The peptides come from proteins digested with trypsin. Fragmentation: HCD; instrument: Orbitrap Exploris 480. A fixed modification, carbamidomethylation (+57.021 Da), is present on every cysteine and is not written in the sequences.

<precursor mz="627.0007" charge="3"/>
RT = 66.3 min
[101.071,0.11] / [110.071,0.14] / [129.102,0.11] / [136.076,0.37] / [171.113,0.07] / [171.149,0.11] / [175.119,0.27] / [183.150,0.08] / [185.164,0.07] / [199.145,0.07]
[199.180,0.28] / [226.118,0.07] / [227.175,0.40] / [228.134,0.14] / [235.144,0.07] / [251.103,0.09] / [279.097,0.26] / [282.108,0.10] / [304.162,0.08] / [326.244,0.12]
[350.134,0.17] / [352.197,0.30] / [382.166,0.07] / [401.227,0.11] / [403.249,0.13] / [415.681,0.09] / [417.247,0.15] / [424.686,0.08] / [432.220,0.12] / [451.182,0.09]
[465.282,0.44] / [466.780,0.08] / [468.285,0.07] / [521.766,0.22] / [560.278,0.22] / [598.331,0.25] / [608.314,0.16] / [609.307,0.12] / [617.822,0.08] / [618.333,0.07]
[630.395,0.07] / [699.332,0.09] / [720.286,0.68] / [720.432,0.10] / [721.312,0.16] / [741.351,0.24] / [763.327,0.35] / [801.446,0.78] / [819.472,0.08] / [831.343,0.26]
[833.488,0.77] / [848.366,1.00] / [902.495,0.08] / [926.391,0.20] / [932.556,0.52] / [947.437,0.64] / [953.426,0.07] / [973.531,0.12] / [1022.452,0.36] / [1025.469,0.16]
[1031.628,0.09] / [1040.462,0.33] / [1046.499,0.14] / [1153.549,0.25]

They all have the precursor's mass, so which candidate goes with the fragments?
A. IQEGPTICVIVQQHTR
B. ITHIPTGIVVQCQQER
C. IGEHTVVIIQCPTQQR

Choose B, ITHIPTGIVVQCQQER. The number of matched b and y ions is 1 for A, 15 for B and 2 for C.

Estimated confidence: almost certain, 99%
Peak annotations:
mz,ion
101.07,imm(Q)
110.07,imm(H)
171.11,GI internal
171.15,VV-CO internal
175.12,y1
199.15,VV internal
228.13,VQ internal
304.16,y2
352.20,b3
415.68,y6-H2O++
417.25,b8++
424.69,y6++
432.22,y3
465.28,b4
466.78,b9++
468.29,PTGIV internal
560.28,y4
831.34,y6-NH3
833.49,b8
848.37,y6
932.56,b9
947.44,y7
1031.63,b10
1046.50,y8
Likely also present: YDATPESLTVR (2+), giving b2 279.10, b3 350.13, b4 451.18, y7 801.45, y8 902.50, y9 973.53